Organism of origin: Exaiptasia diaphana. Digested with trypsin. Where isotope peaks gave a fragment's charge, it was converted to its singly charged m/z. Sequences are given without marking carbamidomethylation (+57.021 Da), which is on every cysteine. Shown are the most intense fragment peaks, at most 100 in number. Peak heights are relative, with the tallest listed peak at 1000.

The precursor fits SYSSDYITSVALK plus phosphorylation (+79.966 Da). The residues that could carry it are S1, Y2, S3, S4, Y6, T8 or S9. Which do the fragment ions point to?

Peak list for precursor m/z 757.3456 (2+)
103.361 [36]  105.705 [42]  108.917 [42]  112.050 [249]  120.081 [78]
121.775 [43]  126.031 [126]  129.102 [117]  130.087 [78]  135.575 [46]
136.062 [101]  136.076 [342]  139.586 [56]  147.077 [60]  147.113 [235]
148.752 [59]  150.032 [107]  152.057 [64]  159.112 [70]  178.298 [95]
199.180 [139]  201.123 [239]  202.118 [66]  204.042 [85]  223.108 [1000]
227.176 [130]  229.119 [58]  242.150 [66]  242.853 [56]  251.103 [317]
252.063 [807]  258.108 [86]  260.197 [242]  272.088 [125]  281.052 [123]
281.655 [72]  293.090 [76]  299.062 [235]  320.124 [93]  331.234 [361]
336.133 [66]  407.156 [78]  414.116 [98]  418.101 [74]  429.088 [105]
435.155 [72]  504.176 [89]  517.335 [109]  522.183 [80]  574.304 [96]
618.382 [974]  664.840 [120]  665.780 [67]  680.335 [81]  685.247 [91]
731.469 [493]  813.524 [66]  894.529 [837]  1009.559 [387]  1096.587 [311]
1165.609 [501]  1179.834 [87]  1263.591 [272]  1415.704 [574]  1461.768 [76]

It is on S3, making the peptide SYS[+79.9663]SDYITSVALK. The ion evidence from b2 at 251.103 and y11 at 1263.591 matches a modified S3 and not a modification on Y2. When tested against b3 at 418.101 and y10 at 1096.587, the placement at S3 holds and the placement at S4 does not. A fit to b2 at 251.103 and y11 at 1263.591 is obtained with S3 and not with S1.

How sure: near certain
Ion assignments: y1 = 147.113, y2 = 260.197, y3 = 331.234, y5 = 517.335, y6 = 618.382, y7 = 731.469, y8 = 894.529, y9 = 1009.559, y10 = 1096.587, y11 = 1263.591, b2 = 251.103, b3 = 418.101, y1-H2O = 129.102, y1-NH3 = 130.087, y11-H3PO4 = 1165.609, y12-H3PO4^2 = 664.840, b3-H3PO4 = 320.124, b4-H3PO4 = 407.156, b5-H3PO4 = 522.183, b6-H3PO4 = 685.247, a2 = 223.108, imm. Y = 136.076